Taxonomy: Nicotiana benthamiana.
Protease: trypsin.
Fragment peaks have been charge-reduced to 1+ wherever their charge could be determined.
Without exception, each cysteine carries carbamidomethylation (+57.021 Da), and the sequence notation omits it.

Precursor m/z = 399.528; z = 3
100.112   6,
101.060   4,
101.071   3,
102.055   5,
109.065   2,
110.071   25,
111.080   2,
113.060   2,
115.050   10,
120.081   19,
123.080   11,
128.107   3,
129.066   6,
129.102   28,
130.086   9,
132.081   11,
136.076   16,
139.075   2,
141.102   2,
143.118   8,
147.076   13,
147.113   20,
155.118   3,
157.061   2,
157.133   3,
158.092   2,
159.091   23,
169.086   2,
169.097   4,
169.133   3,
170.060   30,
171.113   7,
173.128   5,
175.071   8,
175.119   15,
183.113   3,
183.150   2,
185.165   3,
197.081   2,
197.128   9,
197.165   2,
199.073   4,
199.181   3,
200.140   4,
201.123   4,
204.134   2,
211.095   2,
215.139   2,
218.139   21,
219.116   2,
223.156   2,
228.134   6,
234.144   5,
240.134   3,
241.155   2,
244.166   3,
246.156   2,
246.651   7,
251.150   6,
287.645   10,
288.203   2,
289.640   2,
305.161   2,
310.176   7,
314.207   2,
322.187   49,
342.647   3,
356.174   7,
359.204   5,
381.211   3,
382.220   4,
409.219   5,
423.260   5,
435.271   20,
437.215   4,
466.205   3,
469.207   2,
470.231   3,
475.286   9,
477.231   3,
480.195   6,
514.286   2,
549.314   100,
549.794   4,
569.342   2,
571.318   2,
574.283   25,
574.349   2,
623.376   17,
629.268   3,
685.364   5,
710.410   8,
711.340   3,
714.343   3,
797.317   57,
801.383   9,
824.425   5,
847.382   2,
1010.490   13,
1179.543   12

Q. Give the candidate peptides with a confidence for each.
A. WADLHPDSQK
Estimated confidence: 99%
Other contenders: none in contention

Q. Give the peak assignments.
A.
101.071  imm. Q
110.071  imm. H
129.102  y1-H2O
130.086  y1-NH3
147.113  y1
159.091  imm. W
287.645  y5²⁺
356.174  y6²⁺
470.231  y8²⁺
477.231  y4
574.283  y5
711.340  y6
824.425  y7
1010.490  y9

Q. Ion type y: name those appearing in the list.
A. y1, y4, y5, y6, y7, y8 and y9.

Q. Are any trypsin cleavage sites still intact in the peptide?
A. None were missed.

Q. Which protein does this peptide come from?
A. Mediator of RNA polymerase II transcription subunit 26 (LOC104210201, A0A1U7UX50, Nicotiana sylvestris), residues 150 to 159 (other genes whose proteins hold it: 4).